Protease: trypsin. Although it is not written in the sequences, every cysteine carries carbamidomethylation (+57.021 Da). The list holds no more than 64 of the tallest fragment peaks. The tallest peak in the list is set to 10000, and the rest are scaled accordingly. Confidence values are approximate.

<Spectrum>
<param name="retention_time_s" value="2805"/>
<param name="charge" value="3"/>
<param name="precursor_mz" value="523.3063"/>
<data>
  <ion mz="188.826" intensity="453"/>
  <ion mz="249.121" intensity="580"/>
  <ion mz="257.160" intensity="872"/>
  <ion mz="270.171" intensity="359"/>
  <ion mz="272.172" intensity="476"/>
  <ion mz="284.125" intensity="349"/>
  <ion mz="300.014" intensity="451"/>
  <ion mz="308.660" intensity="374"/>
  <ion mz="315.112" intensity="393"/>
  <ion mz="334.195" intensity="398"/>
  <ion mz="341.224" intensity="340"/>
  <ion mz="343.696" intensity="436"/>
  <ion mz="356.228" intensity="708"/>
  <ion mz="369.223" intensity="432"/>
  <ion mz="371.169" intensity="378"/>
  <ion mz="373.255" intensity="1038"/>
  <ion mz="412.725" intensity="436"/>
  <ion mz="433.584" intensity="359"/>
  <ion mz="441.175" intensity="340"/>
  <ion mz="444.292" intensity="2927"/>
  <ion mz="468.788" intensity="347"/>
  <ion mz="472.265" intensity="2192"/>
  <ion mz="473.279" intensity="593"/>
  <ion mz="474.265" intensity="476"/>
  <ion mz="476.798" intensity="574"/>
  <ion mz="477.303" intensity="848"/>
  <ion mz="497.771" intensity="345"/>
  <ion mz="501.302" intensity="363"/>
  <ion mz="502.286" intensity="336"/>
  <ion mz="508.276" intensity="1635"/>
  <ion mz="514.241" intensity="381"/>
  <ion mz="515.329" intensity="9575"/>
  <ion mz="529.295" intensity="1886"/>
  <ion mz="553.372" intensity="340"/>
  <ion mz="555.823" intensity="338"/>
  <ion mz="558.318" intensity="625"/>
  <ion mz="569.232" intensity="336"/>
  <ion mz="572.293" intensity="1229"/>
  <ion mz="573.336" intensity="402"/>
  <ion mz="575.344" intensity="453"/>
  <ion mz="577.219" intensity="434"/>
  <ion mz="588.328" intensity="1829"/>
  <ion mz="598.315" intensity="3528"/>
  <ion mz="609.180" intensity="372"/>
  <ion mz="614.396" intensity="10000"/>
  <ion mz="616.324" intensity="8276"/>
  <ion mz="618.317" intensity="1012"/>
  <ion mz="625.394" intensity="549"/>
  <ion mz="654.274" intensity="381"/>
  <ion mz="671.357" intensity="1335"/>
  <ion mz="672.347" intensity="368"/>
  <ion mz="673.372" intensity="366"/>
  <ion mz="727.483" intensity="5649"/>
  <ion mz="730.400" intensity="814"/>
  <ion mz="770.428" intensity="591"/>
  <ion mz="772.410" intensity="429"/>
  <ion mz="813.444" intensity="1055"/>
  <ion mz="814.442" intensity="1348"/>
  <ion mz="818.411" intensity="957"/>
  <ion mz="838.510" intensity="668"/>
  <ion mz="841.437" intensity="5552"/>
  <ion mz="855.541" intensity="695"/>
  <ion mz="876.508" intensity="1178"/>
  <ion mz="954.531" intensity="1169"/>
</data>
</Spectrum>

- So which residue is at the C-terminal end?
  R = arginine.

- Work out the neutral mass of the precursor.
  Subtract 1.00728 from the m/z and multiply the result by 3: 1566.897 Da.

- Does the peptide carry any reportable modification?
  Modifications to report: none.

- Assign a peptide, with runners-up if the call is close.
  RALMGSPQLVAAVVR
Posterior probability: 0.99

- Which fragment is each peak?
  257.160 → y2-NH3
308.660 → b6++
341.224 → b3
356.228 → y3-NH3
373.255 → y3
444.292 → y4
472.265 → b4
476.798 → y9++
515.329 → y5
529.295 → b5
588.328 → a6
598.315 → b6-H2O
614.396 → y6
616.324 → b6
727.483 → y7
813.444 → a8
838.510 → y8-NH3
841.437 → b8
855.541 → y8
954.531 → b9

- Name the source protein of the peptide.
  Junction plakoglobin (JUP, P14923), residues 177 to 191.

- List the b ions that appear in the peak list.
  b3, b4, b5, b6, b8 and b9.

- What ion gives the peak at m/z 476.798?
  The identity of the m/z 476.798 peak is y9++: the last 9 residues (PQLVAAVVR), charge 2+.

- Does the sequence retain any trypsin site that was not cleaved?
  1 missed: after R1.